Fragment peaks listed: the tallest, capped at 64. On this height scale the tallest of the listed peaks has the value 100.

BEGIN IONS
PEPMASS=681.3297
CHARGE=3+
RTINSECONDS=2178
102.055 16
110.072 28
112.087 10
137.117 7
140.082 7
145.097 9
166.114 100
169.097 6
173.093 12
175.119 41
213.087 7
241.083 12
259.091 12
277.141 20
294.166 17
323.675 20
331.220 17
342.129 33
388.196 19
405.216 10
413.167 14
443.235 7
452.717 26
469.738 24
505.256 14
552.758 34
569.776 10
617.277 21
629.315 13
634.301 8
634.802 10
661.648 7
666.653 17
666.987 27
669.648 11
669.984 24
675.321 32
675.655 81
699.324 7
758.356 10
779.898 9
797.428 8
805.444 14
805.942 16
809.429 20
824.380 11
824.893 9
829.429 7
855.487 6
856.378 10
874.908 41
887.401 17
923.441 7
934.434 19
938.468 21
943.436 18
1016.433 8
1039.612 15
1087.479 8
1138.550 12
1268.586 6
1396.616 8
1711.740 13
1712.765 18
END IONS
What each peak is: 175.119: y1 +R, 331.220: y2 +R, 166.114: y2^2, 323.675: y4^2 +WE, 388.196: y5^2 +E, 452.717: y6^2 +E, 552.758: y8^2 +AE, 617.277: y9^2 +E, 824.380: y13^2, 874.908: y14^2 +T, 294.166: b2 +HR, 809.429: b7, 405.216: b7^2, 938.468: b8 +E, 469.738: b8^2, 505.256: b9^2 +A, 1138.550: b10 +E, 569.776: b10^2, 634.301: b11^2 +E, 1711.740: b14 +EWE, 856.378: b14^2, 934.434: b15^2 +R, 443.235: y3-17, 629.315: y4-17, 758.356: y5-17, 887.401: y6-17, 1016.433: y7-17, 1087.479: y8-17, 277.141: b2-17, 675.321: prec-18^3, 675.655: prec-17^3, 145.097: int TA-28, 173.093: int TA, 241.083: int EE-18, 259.091: int EE, 102.055: E immonium, 110.072: H immonium, 112.087: R-17 immonium, 634.802: b11^2 M+1
Assignment: HRTLTAEEAEEEWERR
ID confidence: 0.99
Mods: none
Molecular formula: C85H132N28O31
Error: +2.9 ppm
Share of listed intensity explained: 72%
Source protein: General transcription factor IIF subunit 1 (GTF2F1, P35269)
Protein's organism: Homo sapiens
Observed mass: 2040.967 Da
Stretches of unproven order: H1-R2, L4-E7, W13-E14

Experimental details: The sample derives from Homo sapiens. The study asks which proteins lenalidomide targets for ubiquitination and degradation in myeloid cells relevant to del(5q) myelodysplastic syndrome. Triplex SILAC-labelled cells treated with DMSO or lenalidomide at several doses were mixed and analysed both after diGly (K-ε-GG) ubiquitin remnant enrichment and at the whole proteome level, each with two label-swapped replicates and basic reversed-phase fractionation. Recorded for this sample: extract: whole proteome; method: triplex SILAC (light/medium/heavy), basic reversed-phase fractionation, Q Exactive; silac mix: light DMSO, medium lenalidomide 1 uM, heavy lenalidomide 10 uM; fraction: 08. Digest: trypsin. Fragment ions were generated by HCD.